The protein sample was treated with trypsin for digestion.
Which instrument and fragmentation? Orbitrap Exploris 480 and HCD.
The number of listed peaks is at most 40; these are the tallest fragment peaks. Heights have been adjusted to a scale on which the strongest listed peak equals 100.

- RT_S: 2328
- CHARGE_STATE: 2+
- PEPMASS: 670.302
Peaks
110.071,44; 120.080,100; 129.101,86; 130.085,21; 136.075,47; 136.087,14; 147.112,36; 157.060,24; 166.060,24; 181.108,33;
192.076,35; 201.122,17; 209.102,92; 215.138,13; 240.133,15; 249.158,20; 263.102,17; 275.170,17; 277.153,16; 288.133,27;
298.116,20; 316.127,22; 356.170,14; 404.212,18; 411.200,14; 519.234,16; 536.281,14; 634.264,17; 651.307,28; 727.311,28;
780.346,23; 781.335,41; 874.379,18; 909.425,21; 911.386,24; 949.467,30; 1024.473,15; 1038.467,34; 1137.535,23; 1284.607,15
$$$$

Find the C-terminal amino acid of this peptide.
Lysine (K)

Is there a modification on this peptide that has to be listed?
Yes - deamidation on N6.

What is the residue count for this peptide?
Length: 11 residues.

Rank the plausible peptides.
- EWLMEN(deam)GFQGK, confident

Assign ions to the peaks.
120.080 Imm-F, 129.101 y1-H2O, 130.085 y1-NH3, 147.112 y1, 288.133 a2, 298.116 b2-H2O, 316.127 b2, 411.200 b3-H2O, 536.281 y5, 651.307 y6, 780.346 y7, 911.386 y8, 1024.473 y9

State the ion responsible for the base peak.
The identity of the m/z 120.080 peak is Imm-F: the immonium ion of phenylalanine.